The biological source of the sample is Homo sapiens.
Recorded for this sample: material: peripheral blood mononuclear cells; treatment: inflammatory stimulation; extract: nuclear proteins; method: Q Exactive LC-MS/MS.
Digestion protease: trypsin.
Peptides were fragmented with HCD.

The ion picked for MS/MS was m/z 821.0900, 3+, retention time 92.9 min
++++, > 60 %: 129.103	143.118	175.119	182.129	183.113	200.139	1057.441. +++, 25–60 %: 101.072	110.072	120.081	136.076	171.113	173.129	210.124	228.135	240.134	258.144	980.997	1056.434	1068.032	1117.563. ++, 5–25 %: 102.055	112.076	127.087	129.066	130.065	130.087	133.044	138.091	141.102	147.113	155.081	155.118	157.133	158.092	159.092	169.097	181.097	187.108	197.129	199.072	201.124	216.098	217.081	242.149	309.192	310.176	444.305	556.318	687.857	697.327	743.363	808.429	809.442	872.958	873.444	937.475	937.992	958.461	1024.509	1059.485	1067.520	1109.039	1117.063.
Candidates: {"QVVSSSEQ(+0.98)LQSC(+57.02)QAEIIELRR": 0.80, "QVVSSSEQLQ(+0.98)SC(+57.02)QAEIIELRR": 0.10}
Precursor neutral mass: 2460.248 Da
Identified fragments under the best match:
  200.139 a2
  175.119 y1
  1117.563 y19^2
  1068.032 y18^2
  210.124 b2-H2O
  228.135 b2
  980.997 y16^2
  101.072 a1
  133.044 immonium C(cam)
  687.857 y11^2
  872.958 y14^2
  808.429 y13^2
  937.475 y15^2
  1024.509 y17^2
  102.055 immonium E
  310.176 b3-NH3
  309.192 b3-H2O
  444.305 y3
  158.092 y1-NH3
  1109.039 y19-NH3^2
  556.318 y4-NH3